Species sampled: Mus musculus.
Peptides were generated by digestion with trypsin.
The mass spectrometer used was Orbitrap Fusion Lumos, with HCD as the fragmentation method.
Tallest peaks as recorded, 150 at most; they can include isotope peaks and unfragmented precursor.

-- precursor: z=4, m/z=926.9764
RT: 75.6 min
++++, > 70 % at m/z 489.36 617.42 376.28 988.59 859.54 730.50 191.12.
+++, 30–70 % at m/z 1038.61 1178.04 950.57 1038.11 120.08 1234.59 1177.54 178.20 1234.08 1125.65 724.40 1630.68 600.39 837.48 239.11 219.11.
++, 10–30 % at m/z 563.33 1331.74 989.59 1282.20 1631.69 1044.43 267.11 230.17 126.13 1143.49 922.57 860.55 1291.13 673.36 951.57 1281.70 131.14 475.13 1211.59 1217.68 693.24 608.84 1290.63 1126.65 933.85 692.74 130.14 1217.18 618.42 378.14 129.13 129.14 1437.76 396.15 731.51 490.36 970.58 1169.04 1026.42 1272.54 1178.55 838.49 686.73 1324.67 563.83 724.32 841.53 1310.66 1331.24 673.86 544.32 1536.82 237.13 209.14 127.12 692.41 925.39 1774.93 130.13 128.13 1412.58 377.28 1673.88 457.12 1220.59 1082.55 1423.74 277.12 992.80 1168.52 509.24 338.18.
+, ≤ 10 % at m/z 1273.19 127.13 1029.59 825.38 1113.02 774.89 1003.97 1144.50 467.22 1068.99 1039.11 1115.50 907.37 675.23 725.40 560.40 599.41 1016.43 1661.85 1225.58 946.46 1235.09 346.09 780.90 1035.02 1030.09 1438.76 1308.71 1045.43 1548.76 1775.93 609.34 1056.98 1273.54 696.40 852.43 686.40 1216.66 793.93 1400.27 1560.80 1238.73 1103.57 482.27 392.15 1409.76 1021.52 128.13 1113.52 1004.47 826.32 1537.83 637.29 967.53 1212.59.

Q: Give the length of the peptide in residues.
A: It contains 30 residues.

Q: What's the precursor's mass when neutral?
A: Applying (m/z − 1.00728) × 4 yields 3703.876 Da.

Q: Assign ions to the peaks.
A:
y1+	376.28
y2+	489.36
y3+	617.42
y4+	730.50
y5+	859.54
y6+	988.59
y7+	1125.65
y7++	563.33
y8+	1238.73
y15++	1038.11
y15+++	692.41
y19++	1217.18
y20++	1281.70
y21++	1331.24
b2+	219.11
b6+	693.24
b8+	907.37
b9+	1044.43
b10+	1143.49
b11+	1272.54
b15+	1630.68
b20++	1113.02
b21++	1177.54
b22++	1234.08
b23++	1290.63
y3-H2O+	599.41
y3-NH3+	600.39
y5-H2O+	841.53
y6-H2O+	970.58
y15-NH3++	1029.59
b6-H2O+	675.23
b9-H2O+	1026.42
a2+	191.12
a9+	1016.43
a10+	1115.50
internal HV-CO	209.14
internal HV	237.13
internal TH	239.11
internal HE	267.11
internal FE	277.12
internal THV	338.18
internal DDD	346.09
internal HEE-H2O	378.14
internal FED	392.15
internal HEE	396.15
internal DITH	467.22
internal EDDD	475.13
internal DPIR	482.27
internal IHEE	509.24
internal PIRDIE	724.40
immonium F	120.08
cleaved tag	230.17
tag reporter	126.13
tag reporter	127.12
tag reporter	127.13
tag reporter	128.13
tag reporter	128.13
tag reporter	129.13
tag reporter	129.14
tag reporter	130.13
tag reporter	130.14
tag reporter	131.14
y1+ M+1	377.28
y2+ M+1	490.36
y7++ M+1	563.83
y3+ M+1	618.42
y15+++ M+1	692.74
internal PIRDIE M+1	725.40
y4+ M+1	731.51
y5+ M+1	860.55
y6+ M+1	989.59
y15-NH3++ M+1	1030.09
y15++ M+1	1038.61
y15++ M+2	1039.11
b9+ M+1	1045.43
b20++ M+1	1113.52
y7+ M+1	1126.65
b10+ M+1	1144.50
b21++ M+1	1178.04
b21++ M+2	1178.55
y19++ M+1	1217.68
b22++ M+1	1234.59
b22++ M+2	1235.09
b11+ M+1	1273.54
y20++ M+1	1282.20
b23++ M+1	1291.13
y21++ M+1	1331.74
b15+ M+1	1631.69

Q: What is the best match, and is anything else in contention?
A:
1. AFEDDDITHVEGSVDPIRDIEIIHEELQLK[TMT6plex]	0.99

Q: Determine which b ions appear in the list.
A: b2, b6, b8, b9, b10, b11, b15, b20, b21, b22 and b23.